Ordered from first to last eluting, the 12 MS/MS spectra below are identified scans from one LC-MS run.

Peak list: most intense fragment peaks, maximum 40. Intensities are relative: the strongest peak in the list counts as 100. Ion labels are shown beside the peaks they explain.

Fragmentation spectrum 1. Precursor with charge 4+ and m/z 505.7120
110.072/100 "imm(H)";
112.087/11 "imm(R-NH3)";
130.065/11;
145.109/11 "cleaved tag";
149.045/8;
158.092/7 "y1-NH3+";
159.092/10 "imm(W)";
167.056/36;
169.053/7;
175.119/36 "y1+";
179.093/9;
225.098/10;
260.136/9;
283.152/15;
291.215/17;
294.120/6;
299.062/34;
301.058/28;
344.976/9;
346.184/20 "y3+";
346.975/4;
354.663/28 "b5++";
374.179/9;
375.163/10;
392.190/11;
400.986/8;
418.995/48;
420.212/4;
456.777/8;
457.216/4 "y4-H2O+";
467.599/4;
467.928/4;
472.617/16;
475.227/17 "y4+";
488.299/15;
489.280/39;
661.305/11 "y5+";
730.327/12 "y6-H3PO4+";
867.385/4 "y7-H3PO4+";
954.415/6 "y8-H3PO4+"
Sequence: [+144.1021]-HSSHDM[+15.9949]LSHS[+79.9663]WEGNR
Confidence: very likely
Not ruled out: none
Calculated mass: 2018.8176 Da; Share of listed intensity explained: 42%

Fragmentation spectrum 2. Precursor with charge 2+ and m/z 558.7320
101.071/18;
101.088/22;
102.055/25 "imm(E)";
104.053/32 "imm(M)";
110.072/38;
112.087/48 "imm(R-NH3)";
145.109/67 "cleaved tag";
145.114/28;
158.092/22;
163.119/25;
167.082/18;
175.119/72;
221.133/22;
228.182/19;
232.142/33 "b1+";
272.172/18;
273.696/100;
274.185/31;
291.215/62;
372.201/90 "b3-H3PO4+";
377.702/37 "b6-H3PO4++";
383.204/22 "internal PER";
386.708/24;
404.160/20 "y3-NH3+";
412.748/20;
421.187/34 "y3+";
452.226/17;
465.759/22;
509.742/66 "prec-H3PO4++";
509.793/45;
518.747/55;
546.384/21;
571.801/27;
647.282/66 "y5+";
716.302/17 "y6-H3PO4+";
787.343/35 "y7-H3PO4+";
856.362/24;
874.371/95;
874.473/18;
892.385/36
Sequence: [+144.1021]-SAS[+79.9663]PERMD
Confidence: near certain
Not ruled out: none
Calculated mass: 1115.4440 Da; Share of listed intensity explained: 40%

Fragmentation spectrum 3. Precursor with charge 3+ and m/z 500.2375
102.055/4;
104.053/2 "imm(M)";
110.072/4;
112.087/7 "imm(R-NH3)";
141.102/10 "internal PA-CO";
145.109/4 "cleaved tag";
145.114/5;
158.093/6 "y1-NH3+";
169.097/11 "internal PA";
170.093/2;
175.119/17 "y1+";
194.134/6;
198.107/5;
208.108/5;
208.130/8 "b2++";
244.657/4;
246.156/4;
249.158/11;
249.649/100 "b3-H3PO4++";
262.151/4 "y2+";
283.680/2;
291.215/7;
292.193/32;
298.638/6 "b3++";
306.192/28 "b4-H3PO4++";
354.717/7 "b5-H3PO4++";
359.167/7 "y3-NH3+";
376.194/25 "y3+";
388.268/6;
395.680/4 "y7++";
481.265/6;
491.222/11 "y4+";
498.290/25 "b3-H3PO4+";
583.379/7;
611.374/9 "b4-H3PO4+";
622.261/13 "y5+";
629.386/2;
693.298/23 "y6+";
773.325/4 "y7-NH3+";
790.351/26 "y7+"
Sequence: [+144.1021]-RNT[+79.9663]LPAMDNSR
Confidence: near certain
Not ruled out: none
Calculated mass: 1497.6881 Da; Share of listed intensity explained: 76%

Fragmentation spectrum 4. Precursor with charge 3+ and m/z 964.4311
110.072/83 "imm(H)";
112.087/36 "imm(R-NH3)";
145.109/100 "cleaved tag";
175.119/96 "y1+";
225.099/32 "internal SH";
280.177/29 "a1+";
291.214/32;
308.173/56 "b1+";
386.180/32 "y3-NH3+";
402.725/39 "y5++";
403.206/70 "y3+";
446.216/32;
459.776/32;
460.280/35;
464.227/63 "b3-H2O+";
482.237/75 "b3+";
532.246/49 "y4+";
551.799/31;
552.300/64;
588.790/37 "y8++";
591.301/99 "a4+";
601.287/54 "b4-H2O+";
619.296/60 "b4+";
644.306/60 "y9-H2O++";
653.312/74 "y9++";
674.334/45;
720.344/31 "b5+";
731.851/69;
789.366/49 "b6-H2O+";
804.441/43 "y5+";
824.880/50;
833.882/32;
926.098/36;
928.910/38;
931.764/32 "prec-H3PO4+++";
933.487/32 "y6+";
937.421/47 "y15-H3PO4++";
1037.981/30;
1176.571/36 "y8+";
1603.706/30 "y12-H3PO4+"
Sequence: [+144.1021]-YSSHTSLGNVS[+79.9663]NDENEEK[+144.1021]ENNR
Confidence: very likely
Not ruled out: [+144.1021]-YSSHTS[+79.9663]LGNVSNDENEEK[+144.1021]ENNR, long shot
The site of the modification is ambiguous.
Calculated mass: 2890.2610 Da; Share of listed intensity explained: 73%

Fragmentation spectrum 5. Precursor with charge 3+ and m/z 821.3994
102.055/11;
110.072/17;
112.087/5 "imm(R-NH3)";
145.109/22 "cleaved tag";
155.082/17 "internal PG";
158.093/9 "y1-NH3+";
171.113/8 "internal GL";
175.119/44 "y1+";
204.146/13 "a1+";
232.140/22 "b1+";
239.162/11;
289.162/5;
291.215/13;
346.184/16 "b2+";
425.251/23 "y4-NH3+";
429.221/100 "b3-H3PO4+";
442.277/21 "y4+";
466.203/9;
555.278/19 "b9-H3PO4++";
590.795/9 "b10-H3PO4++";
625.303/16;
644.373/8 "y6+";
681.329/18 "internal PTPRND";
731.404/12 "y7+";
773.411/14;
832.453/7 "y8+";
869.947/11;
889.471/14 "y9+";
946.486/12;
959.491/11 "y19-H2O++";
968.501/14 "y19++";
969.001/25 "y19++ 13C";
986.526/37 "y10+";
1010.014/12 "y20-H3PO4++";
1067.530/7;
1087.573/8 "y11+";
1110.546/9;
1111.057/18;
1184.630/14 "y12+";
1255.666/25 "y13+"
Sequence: [+144.1021]-SNT[+79.9663]PTPRNDAPTPGTSTTPGLR
Confidence: very likely
Not ruled out: none
Calculated mass: 2461.1720 Da; Share of listed intensity explained: 78%

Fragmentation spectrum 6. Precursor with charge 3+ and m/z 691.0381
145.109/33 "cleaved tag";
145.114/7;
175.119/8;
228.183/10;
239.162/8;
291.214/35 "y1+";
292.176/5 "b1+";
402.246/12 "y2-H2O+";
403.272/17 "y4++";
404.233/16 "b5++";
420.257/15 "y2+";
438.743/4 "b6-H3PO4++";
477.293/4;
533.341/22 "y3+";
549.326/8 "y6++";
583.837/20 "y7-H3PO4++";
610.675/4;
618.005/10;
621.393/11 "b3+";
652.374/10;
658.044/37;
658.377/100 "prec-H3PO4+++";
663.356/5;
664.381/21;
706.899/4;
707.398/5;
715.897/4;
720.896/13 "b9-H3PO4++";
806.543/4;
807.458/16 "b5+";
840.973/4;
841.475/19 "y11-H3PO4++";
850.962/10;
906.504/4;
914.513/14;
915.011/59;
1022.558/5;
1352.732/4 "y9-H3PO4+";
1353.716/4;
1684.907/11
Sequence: [+144.1021]-FGK[+144.1021]ADS[+79.9663]YEK[+144.1021]LEK[+144.1021]
Confidence: near certain
Not ruled out: none
Calculated mass: 2070.0886 Da; Share of listed intensity explained: 58%

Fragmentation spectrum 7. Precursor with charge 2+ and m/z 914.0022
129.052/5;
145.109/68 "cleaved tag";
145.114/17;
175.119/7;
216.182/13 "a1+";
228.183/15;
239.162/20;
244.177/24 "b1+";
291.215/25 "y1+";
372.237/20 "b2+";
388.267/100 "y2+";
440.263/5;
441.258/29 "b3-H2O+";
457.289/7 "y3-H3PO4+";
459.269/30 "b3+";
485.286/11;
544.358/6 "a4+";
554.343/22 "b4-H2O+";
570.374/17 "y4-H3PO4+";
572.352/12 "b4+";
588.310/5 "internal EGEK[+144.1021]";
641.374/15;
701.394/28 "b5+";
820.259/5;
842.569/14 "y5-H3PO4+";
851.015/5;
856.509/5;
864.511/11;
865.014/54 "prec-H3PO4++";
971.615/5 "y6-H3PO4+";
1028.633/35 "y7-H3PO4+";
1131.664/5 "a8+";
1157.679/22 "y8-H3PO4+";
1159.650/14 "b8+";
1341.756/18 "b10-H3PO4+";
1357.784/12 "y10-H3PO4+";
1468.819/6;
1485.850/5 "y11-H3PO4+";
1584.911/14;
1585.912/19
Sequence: [+144.1021]-VQSLEGEK[+144.1021]LS[+79.9663]PK[+144.1021]
Confidence: near certain
Not ruled out: none
Calculated mass: 1825.9916 Da; Share of listed intensity explained: 79%

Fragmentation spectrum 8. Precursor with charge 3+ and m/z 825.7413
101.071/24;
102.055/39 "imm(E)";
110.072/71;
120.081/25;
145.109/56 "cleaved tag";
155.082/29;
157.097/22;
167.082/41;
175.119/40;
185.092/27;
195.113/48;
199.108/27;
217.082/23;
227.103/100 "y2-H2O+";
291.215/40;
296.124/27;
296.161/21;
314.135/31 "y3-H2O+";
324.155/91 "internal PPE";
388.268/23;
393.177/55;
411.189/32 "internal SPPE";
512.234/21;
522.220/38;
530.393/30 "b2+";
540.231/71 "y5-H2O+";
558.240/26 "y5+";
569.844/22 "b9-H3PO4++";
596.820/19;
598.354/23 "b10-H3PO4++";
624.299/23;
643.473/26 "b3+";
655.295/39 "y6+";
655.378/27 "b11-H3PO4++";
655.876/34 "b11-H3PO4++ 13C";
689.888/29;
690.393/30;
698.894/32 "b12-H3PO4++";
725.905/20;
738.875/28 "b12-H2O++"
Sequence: [+144.1021]-LK[+144.1021]LGGS[+79.9663]PTNGNSAAPSPPESEP
Confidence: very likely
Not ruled out: [+144.1021]-LK[+144.1021]LGGSPT[+79.9663]NGNSAAPSPPESEP, long shot
The site of the modification is ambiguous.
Calculated mass: 2474.1934 Da; Share of listed intensity explained: 49%

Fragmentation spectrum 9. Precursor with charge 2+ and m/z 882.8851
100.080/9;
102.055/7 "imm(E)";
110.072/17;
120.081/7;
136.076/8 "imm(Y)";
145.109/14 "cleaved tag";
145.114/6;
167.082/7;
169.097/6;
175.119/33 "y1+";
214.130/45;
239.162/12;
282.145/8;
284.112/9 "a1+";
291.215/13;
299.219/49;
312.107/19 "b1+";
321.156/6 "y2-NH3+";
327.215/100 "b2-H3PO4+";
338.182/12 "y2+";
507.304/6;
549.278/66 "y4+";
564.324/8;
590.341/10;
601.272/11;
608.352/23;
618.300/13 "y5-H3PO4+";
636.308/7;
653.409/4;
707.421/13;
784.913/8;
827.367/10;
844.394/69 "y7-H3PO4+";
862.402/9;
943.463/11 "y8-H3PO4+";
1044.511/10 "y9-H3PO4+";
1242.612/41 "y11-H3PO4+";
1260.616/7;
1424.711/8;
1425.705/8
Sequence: [+144.1021]-S[+79.9663]LPTTVPES[+79.9663]PNYR
Confidence: very likely
Not ruled out: none
Calculated mass: 1763.7654 Da; Share of listed intensity explained: 57%

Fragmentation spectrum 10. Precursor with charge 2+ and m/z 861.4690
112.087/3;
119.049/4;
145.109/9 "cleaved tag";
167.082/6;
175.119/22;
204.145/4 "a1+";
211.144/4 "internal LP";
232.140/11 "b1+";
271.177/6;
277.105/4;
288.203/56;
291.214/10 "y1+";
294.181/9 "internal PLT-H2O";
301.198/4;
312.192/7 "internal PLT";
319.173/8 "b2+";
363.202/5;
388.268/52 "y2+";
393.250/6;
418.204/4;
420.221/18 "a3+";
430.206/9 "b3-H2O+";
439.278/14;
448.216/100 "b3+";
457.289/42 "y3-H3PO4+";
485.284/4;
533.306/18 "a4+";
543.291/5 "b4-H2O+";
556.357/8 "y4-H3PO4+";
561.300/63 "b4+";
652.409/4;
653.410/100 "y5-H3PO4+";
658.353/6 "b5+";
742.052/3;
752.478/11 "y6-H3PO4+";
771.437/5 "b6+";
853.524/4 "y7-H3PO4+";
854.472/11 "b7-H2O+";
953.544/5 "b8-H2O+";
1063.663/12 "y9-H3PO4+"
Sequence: [+144.1021]-SSELPLTVPVS[+79.9663]PK[+144.1021]
Confidence: near certain
Not ruled out: none
Calculated mass: 1720.9256 Da; Share of listed intensity explained: 78%

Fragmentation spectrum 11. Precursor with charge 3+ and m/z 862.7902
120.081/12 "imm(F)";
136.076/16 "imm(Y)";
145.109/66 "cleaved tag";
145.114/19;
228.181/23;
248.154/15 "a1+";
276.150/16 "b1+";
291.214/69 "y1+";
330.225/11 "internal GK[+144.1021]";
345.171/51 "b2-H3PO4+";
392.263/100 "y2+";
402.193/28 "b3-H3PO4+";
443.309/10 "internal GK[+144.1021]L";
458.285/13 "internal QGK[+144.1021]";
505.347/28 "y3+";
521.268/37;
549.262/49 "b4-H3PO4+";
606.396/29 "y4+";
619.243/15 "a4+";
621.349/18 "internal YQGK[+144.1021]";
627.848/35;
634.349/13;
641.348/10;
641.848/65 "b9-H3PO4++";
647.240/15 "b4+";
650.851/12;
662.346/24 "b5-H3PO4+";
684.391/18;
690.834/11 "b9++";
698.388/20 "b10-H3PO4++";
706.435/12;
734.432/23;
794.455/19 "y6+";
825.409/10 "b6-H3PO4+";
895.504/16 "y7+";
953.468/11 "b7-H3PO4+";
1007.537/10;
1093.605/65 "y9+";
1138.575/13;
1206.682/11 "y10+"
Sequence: [+144.1021]-MS[+79.9663]GFIYQGK[+144.1021]LPTTGMTITK[+144.1021]
Confidence: near certain
Not ruled out: none
Calculated mass: 2585.3364 Da; Share of listed intensity explained: 78%

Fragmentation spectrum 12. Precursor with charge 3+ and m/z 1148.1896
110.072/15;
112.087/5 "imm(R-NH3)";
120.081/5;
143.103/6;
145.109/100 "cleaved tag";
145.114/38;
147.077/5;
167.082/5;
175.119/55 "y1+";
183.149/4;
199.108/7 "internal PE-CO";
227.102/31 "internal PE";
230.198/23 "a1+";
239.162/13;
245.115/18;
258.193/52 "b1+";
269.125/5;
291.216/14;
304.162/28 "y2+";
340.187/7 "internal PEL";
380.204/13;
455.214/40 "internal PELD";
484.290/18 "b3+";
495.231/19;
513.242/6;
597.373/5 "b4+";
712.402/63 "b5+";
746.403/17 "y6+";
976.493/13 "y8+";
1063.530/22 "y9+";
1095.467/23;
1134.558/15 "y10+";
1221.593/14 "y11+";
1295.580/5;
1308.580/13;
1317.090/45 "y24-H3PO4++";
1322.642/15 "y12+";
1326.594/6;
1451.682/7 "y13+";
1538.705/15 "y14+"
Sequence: [+144.1021]-LPELDPRGS[+79.9663]DEENLDSETSASTESLLEER
Confidence: very likely
Not ruled out: [+144.1021]-LPELDPRGSDEENLDS[+79.9663]ETSASTESLLEER, long shot
The site of the modification is ambiguous.
Calculated mass: 3441.5430 Da; Share of listed intensity explained: 74%

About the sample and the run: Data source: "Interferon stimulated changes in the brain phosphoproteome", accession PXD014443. The sample analysed here came from Mus musculus. The study asks how type I interferon (IFN-α) changes protein phosphorylation in the brain. Primary mouse microglia and astrocytes were treated with IFN-α for 0, 5, 15 and 30 min, and cerebella of transgenic GIFN39 mice with brain-targeted IFN-α production were compared with wild-type mice. Conditions were multiplexed with isobaric labels, and peptides were split into phospho-enriched and non-phosphorylated populations with HILIC fractionation. Sample details: material: primary astrocytes; extract: singly phosphorylated peptides; fraction: 2. For digestion, trypsin was used. The measurements were made on Q Exactive.